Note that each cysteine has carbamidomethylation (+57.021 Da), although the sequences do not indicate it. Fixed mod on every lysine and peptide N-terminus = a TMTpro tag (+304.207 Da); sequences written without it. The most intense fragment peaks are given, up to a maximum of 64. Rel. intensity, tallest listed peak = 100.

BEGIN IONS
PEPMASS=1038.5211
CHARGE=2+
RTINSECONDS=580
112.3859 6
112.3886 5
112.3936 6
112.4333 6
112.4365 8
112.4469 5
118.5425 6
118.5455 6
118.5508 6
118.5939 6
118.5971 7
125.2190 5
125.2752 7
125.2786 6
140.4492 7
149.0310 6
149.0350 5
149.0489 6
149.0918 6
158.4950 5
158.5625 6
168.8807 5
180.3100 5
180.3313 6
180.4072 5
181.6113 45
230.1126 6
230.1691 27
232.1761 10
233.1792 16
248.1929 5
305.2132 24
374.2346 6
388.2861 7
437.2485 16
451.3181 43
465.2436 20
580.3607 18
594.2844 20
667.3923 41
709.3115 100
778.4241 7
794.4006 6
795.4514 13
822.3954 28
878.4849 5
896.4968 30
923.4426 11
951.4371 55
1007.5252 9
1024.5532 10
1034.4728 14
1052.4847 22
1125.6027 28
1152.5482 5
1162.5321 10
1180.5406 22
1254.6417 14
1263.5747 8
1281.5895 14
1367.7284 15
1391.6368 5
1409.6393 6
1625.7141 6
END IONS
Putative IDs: {"CEDLETQTQSEK": "99%"}
Modifications: only the fixed ones | Theoretical neutral mass: 2075.0338 Da | Precursor mass error: -3.0 ppm | Share of listed intensity explained: 71% | Bond coverage: 11 of 11 | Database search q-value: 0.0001 | Taxon: Homo sapiens | Measured neutral mass: 2075.028 Da
Fragment matches: 230.1126 (internal-TQ); 305.2132 (tag ion); 437.2485 (a1); 451.3181 (y1); 465.2436 (b1); 580.3607 (y2); 594.2844 (b2); 667.3923 (y3); 709.3115 (b3); 778.4241 (y4-NH3); 794.4006 (a4); 795.4514 (y4); 822.3954 (b4); 878.4849 (y5-H2O); 896.4968 (y5); 923.4426 (a5); 951.4371 (b5); 1007.5252 (y6-NH3); 1024.5532 (y6); 1034.4728 (b6-H2O); 1052.4847 (b6); 1125.6027 (y7); 1152.5482 (a7); 1162.5321 (b7-H2O); 1180.5406 (b7); 1254.6417 (y8); 1263.5747 (b8-H2O); 1281.5895 (b8); 1367.7284 (y9); 1391.6368 (b9-H2O); 1409.6393 (b9); 1625.7141 (b11)

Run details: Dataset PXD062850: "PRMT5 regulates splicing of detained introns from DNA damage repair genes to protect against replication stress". The sample analysed here came from Homo sapiens. The sample: material: Merkel cell carcinoma cells. Digestion: trypsin. Tandem mass spectra were obtained on Orbitrap Eclipse by means of HCD fragmentation.